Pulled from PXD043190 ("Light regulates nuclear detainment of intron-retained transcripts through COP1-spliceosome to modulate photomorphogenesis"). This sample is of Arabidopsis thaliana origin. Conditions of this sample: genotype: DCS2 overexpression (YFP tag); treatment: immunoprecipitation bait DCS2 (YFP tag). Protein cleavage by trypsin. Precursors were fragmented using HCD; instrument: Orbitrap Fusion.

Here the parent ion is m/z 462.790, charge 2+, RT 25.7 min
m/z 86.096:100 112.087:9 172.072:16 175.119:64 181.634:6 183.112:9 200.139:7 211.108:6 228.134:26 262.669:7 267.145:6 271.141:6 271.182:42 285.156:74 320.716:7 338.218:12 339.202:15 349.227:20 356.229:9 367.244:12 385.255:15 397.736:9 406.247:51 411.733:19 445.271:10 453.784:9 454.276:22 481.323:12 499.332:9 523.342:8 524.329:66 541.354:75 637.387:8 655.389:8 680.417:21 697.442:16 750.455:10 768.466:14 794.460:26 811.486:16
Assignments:
mz,ion
175.12,y1 +R
541.35,y4 +PLR
271.18,y4²⁺
320.72,y5²⁺ +V
697.44,y6 +G
349.23,y6²⁺
811.49,y7 +N
406.25,y7²⁺
228.13,b2 +IN
285.16,b3 +G
750.46,b7
523.34,y4-H2O
524.33,y4-NH3
262.67,y4-NH3²⁺
680.42,y6-NH3
794.46,y7-NH3
397.74,y7-NH3²⁺
211.11,b2-NH3
267.15,b3-H2O
200.14,a2
453.78,precursor-H2O²⁺
454.28,precursor-NH3²⁺
172.07,NG internal
271.14,NGV internal
367.24,PLR internal
86.10,imm L/I
112.09,imm R-NH3
Best hit: INGVPLRR (secure)
Chemical formula: C40H73N15O10; Theoretical neutral mass: 923.5665 Da; Intensity explained: 83%; Bonds covered: 5 of 7; Neutral mass: 923.565 Da; Order taken from the database: P5-R7